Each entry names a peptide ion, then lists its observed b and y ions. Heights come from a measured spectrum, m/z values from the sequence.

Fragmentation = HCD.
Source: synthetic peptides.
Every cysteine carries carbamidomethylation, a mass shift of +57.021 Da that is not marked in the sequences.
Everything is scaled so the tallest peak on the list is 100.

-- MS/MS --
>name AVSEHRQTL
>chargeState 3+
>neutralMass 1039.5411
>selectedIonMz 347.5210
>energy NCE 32
m/z, RelativeIntensity, Ion
132.102, 15, y1
171.113, 11, b2
233.150, 10, y2
327.688, 62, y5++
387.187, 5, b4
392.209, 7, y6++
435.725, 32, y7++
485.259, 3, y8++
517.309, 57, y4
654.368, 100, y5
783.411, 23, y6
870.443, 42, y7

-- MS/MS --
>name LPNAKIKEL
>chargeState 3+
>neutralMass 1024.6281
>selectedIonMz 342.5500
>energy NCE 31
m/z, RelativeIntensity, Ion
132.102, 52, y1
211.144, 6, b2
261.145, 10, y2
325.187, 8, b3
389.239, 100, y3
408.253, 18, y7++
447.774, 6, b8++
456.779, 56, y8++
502.324, 38, y4
524.319, 45, b5
630.419, 43, y5
701.456, 48, y6
815.499, 64, y7

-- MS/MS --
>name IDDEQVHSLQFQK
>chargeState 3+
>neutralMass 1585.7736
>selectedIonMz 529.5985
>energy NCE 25
m/z, RelativeIntensity, Ion
147.113, 1, y1
229.118, 9, b2
275.171, 1, y2
344.145, 1, b3
419.190, 1, b7++
422.240, 2, y3
444.240, 1, y7++
462.707, 1, b8++
473.188, 1, b4
493.775, 1, y8++
550.298, 1, y4
557.804, 2, y9++
583.278, 1, b10++
601.246, 1, b5
622.325, 6, y10++
656.812, 1, b11++
663.382, 1, y5
679.839, 47, y11++
700.315, 1, b6
720.841, 1, b12++
737.352, 100, y12++
750.414, 4, y6
887.473, 4, y7
924.406, 1, b8
986.542, 1, y8
1037.490, 1, b9
1114.600, 1, y9
1165.548, 1, b10

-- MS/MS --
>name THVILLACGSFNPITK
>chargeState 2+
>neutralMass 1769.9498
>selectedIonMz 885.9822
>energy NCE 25
m/z, RelativeIntensity, Ion
147.113, 4, y1
239.114, 77, b2
248.160, 19, y2
338.182, 100, b3
361.245, 2, y3
451.266, 59, b4
458.297, 37, y4
564.350, 64, b5
572.340, 12, y5
657.337, 1, b12++
677.434, 56, b6
705.864, 3, b13++
719.409, 9, y6
748.472, 39, b7
806.441, 9, y7
812.929, 4, b15++
835.458, 6, y15++
863.462, 33, y8
908.502, 20, b8
965.524, 5, b9
1023.493, 55, y9
1052.556, 5, b10
1094.530, 85, y10
1199.624, 4, b11
1207.614, 60, y11
1313.667, 20, b12
1320.698, 49, y12
1433.782, 48, y13
1523.804, 7, b14
1532.850, 33, y14
1624.852, 1, b15

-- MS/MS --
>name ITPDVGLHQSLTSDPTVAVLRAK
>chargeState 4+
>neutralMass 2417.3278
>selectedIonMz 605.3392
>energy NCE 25
m/z, RelativeIntensity, Ion
147.113, 2, y1
215.139, 17, b2
218.150, 1, y2
374.251, 1, y3
378.758, 1, y7++
477.808, 12, y9++
487.335, 2, y4
524.775, 1, b10++
578.838, 1, y11++
583.309, 1, b6
586.404, 3, y5
629.362, 2, y12++
631.690, 1, y18+++
657.441, 6, y6
664.713, 6, y19+++
685.904, 1, y13++
703.055, 4, y20+++
729.420, 9, y14++
735.406, 100, y21+++
756.509, 2, y7
954.609, 2, y9

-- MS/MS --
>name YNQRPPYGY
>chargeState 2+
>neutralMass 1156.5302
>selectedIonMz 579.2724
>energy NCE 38
m/z, RelativeIntensity, Ion
182.081, 73, y1
239.103, 42, y2
278.114, 21, b2
281.640, 6, b4++
330.167, 17, b5++
378.693, 3, b6++
402.166, 5, y3
406.172, 5, b3
499.219, 19, y4
562.273, 41, b4
596.271, 100, y5
659.326, 6, b5
752.373, 43, y6
756.379, 7, b6
880.431, 67, y7
919.442, 9, b7
976.464, 11, b8
994.474, 67, y8

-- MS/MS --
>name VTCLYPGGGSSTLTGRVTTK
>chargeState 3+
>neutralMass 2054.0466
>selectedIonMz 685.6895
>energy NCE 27
m/z, RelativeIntensity, Ion
147.113, 1, y1
201.123, 4, b2
248.160, 1, y2
349.208, 1, y3
361.154, 6, b3
448.277, 1, y4
474.238, 6, b4
604.336, 1, y12++
632.846, 1, y13++
637.301, 4, b5
661.357, 4, y14++
709.884, 100, y15++
734.354, 1, b6
762.447, 1, y7
791.415, 35, y16++
847.957, 10, y17++
875.531, 1, y8
927.973, 12, y18++
976.579, 1, y9
978.496, 2, y19++
1063.611, 1, y10
1207.664, 1, y12
1321.707, 1, y14
1418.760, 1, y15

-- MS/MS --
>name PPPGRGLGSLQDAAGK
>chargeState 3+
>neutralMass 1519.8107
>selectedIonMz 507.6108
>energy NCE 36
m/z, RelativeIntensity, Ion
147.113, 17, y1
195.113, 7, b2
204.134, 48, y2
275.171, 25, y3
346.208, 27, y4
410.227, 3, b9++
461.235, 10, y5
466.769, 3, b10++
530.799, 3, b11++
588.312, 11, b12++
589.294, 7, y6
615.333, 6, y13++
623.831, 1, b13++
663.860, 100, y14++
702.378, 2, y7
712.386, 45, y15++
789.410, 1, y8
846.432, 4, y9
1016.537, 1, y11
1175.617, 1, b12
1326.712, 3, y14